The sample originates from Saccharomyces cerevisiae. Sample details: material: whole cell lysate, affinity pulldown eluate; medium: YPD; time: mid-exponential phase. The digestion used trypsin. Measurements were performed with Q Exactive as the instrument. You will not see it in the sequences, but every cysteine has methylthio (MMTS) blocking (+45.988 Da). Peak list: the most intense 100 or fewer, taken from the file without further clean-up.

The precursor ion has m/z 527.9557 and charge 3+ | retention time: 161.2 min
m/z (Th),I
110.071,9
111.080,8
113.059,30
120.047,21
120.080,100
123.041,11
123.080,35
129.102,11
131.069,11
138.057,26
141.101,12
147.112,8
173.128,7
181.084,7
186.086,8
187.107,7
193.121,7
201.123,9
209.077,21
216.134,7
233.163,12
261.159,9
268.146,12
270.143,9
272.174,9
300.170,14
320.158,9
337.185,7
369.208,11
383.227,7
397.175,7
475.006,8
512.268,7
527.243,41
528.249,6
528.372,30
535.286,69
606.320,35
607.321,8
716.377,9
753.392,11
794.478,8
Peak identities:
F immonium	120.08
y1-H2O	129.10
y1	147.11
int(SL-CO)	173.13
b2	187.11
int(SL)	201.12
int(LF-CO)	233.16
int(LF)	261.16
y4(2+)	268.15
int(APT)	270.14
y2-NH3	320.16
y2	337.19
b4-H2O	369.21
y4	535.29
y5	606.32
y5 13C	607.32
b7	716.38
y6	753.39
Putative IDs:
* VSLSITDLFAPTW[+3.9949]K (90%)
Mods: oxidation to kynurenine on W13
Formula: C74H116N16O22
Theoretical neutral mass: 1580.8450 Da
Precursor mass error: +0.2 ppm
Bonds covered: 7 of 13
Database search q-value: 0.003
Residues whose order the peaks leave open: V1-S2, L3-D7, P11-T12